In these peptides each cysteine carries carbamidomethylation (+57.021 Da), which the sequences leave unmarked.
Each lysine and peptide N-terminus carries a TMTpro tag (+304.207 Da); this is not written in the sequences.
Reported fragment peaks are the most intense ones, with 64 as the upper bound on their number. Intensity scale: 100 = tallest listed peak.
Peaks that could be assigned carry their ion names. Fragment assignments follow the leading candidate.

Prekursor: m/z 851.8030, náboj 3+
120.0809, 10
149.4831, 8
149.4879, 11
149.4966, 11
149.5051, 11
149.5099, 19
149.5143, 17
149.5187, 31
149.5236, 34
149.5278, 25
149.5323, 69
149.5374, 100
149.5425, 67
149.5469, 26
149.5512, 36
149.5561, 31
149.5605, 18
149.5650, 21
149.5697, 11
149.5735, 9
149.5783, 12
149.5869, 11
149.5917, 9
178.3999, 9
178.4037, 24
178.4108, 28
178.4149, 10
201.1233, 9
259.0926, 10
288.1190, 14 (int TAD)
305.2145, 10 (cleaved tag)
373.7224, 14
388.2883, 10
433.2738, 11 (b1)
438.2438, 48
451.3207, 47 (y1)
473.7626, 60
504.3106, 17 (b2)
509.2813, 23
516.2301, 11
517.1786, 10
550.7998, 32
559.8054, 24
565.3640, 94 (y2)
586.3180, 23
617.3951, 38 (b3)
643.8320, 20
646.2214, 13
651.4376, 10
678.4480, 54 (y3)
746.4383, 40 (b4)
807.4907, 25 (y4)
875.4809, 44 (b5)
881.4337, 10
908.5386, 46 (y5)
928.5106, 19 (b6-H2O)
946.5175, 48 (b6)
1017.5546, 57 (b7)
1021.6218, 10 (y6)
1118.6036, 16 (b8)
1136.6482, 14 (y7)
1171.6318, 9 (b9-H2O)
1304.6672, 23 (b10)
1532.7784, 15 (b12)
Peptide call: QALEEAATADLDITEINK
Match confidence: firm
Molecular formula: C98[13C]14H187N23[15N]4O39; Precursor mass error: +1.6 ppm; Bonds covered: 16 of 17; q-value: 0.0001; Source protein: Borealin (CDCA8, Q53HL2); Protein positions: 81-98; Neutral mass: 2552.387 Da; Order taken from the database: A9-D10

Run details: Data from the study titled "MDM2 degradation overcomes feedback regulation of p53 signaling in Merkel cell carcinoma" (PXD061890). Sample source (organism): Homo sapiens. The digest was prepared with trypsin. The fragmentation method was HCD, and the measurements were made on Orbitrap Fusion Lumos.